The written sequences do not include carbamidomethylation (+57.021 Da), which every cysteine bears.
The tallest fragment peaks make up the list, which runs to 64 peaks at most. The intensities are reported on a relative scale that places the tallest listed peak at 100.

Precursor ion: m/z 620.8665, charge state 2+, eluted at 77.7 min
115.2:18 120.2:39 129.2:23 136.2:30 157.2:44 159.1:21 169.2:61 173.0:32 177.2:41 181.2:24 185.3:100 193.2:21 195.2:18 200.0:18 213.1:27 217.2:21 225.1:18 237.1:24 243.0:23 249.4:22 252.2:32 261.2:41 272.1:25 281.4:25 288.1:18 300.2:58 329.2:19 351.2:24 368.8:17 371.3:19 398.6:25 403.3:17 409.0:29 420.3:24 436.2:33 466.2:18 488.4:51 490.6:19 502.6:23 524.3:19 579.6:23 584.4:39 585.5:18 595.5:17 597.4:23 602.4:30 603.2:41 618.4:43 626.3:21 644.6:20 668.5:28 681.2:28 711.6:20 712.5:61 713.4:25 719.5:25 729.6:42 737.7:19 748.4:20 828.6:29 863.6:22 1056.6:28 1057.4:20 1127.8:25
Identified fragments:
y1-H2O: 129.2
a2: 157.2
b2: 185.3
y2: 261.2
b3: 300.2
y3-H2O: 371.3
y4: 488.4
y5-NH3: 584.4
y5-NH3 M+1: 585.5
y6: 729.6
y7: 828.6
y9: 1056.6
y10: 1127.8
Best match: IADLVQLVQNK
Chance of being right: 99%
Also possible: none in contention
Calculated mass: 1239.7187 Da
Error: -0.2 ppm
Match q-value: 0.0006
Measured neutral mass: 1239.718 Da
Stretches of unproven order: Q6-L7, V8-Q9, N10-K11

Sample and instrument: Enzyme: trypsin. Fragmented using HCD. MS2 resolution: low (0.5 m/z tolerance).